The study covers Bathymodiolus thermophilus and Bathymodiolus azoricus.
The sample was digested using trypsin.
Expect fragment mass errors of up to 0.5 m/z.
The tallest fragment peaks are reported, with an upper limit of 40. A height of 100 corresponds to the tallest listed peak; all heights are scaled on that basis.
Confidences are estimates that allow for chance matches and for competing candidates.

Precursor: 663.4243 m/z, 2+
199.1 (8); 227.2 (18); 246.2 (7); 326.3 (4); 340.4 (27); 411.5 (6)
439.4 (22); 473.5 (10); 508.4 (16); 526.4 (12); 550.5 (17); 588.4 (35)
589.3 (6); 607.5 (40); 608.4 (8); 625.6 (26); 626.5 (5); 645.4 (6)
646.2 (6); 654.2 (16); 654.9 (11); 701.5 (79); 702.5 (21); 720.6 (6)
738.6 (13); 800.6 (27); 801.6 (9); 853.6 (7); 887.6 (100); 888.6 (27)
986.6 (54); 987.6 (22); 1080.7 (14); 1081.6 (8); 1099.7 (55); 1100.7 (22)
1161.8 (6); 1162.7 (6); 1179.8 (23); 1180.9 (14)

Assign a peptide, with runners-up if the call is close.
1. LIIVSVIDNLVK (secure, 99%)

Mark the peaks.
* 246.2 = y2
* 473.5 = y4
* 588.4 = y5
* 701.5 = y6
* 800.6 = y7
* 887.6 = y8
* 986.6 = y9
* 1099.7 = y10
* 550.5 = y10^2
* 227.2 = b2
* 340.4 = b3
* 439.4 = b4
* 526.4 = b5
* 625.6 = b6
* 738.6 = b7
* 853.6 = b8
* 1080.7 = b10
* 1179.8 = b11
* 508.4 = b5-18
* 720.6 = b7-18
* 1161.8 = b11-18
* 1162.7 = b11-17
* 199.1 = a2
* 411.5 = a4
* 589.3 = y5 isotope
* 626.5 = b6 isotope
* 702.5 = y6 isotope
* 801.6 = y7 isotope
* 888.6 = y8 isotope
* 987.6 = y9 isotope
* 1081.6 = b10 isotope
* 1100.7 = y10 isotope
* 1180.9 = b11 isotope

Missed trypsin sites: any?
None.

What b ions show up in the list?
b2, b3, b4, b5, b6, b7, b8, b10 and b11.